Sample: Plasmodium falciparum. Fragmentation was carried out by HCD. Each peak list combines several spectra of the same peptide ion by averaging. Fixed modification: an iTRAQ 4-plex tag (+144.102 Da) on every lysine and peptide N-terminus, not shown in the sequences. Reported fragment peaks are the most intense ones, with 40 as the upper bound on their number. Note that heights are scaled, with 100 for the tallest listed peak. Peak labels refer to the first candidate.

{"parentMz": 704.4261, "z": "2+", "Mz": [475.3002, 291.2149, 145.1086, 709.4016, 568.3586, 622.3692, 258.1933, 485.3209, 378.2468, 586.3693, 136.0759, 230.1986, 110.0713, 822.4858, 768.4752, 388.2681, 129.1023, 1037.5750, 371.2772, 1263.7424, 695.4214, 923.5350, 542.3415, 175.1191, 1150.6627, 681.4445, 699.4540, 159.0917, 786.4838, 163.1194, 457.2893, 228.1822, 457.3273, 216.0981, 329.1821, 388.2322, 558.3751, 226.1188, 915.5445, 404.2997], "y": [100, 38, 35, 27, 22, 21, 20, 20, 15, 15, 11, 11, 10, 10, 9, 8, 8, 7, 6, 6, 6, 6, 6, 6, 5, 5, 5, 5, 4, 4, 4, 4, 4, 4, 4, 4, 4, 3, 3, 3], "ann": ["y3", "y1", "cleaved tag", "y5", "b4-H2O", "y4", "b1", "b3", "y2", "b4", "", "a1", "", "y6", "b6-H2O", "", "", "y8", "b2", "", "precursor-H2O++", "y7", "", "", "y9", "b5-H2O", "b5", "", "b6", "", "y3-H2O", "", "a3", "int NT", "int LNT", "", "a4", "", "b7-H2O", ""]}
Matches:
- LLNTISFPSK, 99%
Molecular formula: C60[13C]6H110N14[15N]2O17 | Calculated mass: 1406.8377 Da